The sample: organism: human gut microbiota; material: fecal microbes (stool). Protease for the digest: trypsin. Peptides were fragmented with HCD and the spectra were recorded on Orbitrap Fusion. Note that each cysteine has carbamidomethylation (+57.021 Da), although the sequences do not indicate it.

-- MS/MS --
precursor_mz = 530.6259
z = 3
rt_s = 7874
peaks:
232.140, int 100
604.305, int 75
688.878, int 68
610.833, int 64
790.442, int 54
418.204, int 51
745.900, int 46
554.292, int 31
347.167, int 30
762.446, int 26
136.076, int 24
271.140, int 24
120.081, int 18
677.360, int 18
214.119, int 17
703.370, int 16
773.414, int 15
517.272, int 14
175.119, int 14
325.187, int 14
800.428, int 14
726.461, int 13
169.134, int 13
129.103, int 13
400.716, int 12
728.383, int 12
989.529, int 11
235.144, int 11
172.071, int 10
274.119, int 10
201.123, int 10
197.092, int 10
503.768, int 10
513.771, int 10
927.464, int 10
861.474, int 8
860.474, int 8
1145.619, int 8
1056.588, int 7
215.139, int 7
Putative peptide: no confident match
Observed mass: 1588.856 Da